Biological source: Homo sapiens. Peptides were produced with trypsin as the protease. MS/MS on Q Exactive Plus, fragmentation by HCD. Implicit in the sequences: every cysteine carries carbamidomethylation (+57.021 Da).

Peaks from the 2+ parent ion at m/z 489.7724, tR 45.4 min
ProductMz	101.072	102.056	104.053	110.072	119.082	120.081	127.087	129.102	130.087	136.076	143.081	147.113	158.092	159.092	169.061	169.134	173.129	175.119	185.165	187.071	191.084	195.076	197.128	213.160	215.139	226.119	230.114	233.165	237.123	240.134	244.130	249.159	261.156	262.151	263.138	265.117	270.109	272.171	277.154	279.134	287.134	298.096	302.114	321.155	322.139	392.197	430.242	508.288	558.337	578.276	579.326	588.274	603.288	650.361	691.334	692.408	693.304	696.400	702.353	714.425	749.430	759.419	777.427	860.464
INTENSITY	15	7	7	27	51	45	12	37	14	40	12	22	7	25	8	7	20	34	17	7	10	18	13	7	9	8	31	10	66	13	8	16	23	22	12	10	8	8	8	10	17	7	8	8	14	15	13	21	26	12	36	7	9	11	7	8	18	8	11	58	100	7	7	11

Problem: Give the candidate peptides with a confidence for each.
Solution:
1) TQGLAGLYR	99%

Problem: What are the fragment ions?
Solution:
101.072,Q immonium
136.076,Y immonium
158.092,y1-NH3
175.119,y1
230.114,b2
270.109,b3-NH3
287.134,b3
321.155,y2-NH3
508.288,y4
579.326,y5
692.408,y6
749.430,y7
860.464,y8-NH3